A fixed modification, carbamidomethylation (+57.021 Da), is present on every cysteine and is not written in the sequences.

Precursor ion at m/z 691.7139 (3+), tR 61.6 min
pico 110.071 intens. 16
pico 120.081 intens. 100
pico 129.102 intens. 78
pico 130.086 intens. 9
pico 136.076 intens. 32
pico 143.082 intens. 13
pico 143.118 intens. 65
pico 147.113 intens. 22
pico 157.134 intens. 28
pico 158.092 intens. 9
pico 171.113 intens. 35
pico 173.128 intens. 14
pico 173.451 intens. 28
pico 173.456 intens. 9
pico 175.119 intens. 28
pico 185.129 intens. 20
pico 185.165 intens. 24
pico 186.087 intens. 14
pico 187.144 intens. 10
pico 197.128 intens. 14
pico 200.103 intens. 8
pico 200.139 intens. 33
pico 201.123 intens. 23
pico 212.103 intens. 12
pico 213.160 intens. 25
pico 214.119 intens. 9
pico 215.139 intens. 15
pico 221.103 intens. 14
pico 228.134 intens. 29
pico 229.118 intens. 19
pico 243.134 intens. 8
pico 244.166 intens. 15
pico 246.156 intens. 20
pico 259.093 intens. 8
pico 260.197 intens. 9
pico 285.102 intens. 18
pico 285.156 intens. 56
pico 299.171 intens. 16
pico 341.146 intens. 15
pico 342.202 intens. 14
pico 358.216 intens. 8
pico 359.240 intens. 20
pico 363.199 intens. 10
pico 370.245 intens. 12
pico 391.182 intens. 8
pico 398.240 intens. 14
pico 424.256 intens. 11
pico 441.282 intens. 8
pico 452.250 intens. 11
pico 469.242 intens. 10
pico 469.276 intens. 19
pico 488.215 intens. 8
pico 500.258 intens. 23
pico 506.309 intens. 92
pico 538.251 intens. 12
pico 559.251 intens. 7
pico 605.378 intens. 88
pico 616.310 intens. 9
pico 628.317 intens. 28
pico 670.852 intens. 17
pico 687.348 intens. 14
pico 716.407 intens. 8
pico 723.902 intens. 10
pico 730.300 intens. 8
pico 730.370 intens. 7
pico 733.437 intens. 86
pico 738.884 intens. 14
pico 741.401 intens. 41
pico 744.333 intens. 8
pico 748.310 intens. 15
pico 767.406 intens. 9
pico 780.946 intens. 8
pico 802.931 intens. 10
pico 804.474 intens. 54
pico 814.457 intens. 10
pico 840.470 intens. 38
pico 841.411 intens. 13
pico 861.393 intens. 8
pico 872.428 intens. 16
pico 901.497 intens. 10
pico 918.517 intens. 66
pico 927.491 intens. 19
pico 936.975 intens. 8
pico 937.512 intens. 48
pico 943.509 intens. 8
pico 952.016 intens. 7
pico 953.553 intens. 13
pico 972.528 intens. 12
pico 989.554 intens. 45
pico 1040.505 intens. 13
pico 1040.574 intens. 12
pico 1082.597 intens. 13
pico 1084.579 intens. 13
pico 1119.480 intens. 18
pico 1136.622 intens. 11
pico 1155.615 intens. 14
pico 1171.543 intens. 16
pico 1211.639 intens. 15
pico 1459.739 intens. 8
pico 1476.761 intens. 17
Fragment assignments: 120.081: imm. F, 143.118: a2+, 157.134: int. LA-CO, 158.092: y1-NH3+, 171.113: b2+, 175.119: y1+, 185.129: int. LA, 186.087: int. AN, 200.103: int. AQ, 200.139: int. AK, 212.103: int. PN, 228.134: int. LN, 246.156: y2+, 285.156: b3+, 299.171: int. NLA, 341.146: int. PNE, 359.240: y3+, 370.245: a4+, 398.240: b4+, 441.282: a5+, 452.250: b5-NH3+, 469.242: int. KPNE, 469.276: b5+, 488.215: int. PNEF, 506.309: y4+, 559.251: int. PNEFA, 605.378: y5+, 670.852: b13++, 716.407: y6-NH3+, 730.370: y13-NH3++, 733.437: y6+, 738.884: y13++, 802.931: y14++, 804.474: y7+, 901.497: y8-NH3+, 918.517: y8+, 937.512: b9+, 943.509: y17-NH3++, 952.016: y17++, 972.528: y9-NH3+, 989.554: y9+, 1084.579: b10+, 1136.622: y10+, 1155.615: b11+, 1459.739: y13-NH3+, 1476.761: y13+
Best hit: GLNLAKPNEFANAQVFIAR (prob. 99%)
Modifications: none
Formula: C94H149N27O26
Calculated mass: 2072.1167 Da
Error: +1.5 ppm
Explained intensity: 58%
Protein match: Protease IV (SMUL_0373, A0AA86DYR0)
Position in protein: 207-225
Neutral mass: 2072.120 Da
Residues the ladder does not order: G1-L2, P7-E9

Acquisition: Species listed for the study: Sulfurospirillum multivorans and Sulfurospirillum cavolei NBRC 109482. Sample details: material: cells; extract: crude extract, short SDS gel cleanup. Digestion was done with trypsin. Measured on Orbitrap Fusion (HCD).